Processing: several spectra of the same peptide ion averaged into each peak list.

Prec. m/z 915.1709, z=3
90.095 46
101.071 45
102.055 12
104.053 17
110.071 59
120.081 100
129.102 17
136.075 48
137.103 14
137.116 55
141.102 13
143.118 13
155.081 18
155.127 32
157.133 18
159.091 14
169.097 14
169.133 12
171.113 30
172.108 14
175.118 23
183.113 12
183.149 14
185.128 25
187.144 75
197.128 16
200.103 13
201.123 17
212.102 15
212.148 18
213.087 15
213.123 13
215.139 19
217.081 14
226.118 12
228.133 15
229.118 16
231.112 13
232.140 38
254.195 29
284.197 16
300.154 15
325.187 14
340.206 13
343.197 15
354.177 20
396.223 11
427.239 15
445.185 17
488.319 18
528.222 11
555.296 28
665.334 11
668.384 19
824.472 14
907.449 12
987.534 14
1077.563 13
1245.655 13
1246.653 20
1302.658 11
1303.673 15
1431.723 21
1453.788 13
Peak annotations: y1 +K[Label:13C(6)15N(2)] at 155.127 | y2 +G at 212.148 | y4 +GA at 340.206 | y5 +S at 427.239 | y7 +GA at 555.296 | y8 +I at 668.384 | y10 +GV at 824.472 | y11 +Y at 987.534 | y16 at 1453.788 | b2 +TI at 215.139 | b3 +Q at 343.197 | y1-H2O at 137.116 | b2-H2O at 197.128 | b3-H2O at 325.187 | b4-H2O at 396.223 | a2 at 187.144 | internal-PAG at 226.118 | internal-PAGQ at 354.177 | immonium Q at 101.071 | immonium H at 110.071 | immonium Y at 136.075
ID: TIQALNNVSLHVPAGQIYGVIGASGAGK[Label:13C(6)15N(2)] (fairly confident)
Modified residues: a heavy SILAC label on K28
Molecular formula: C115[13C]6H199N33[15N]2O37
Theoretical neutral mass: 2742.4908 Da
Explained intensity: 41%
Cleavages seen: 11 of 27
Protein match: Methionine import ATP-binding protein MetN (metN, P30750)
Position in protein: 17-44
Order not fixed by the main ion series: T1-I2, A4-V12, P13-I17, G19-V20, G22-A23, G25-A26

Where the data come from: The sample originates from Escherichia coli. Note that fragmentation was by HCD.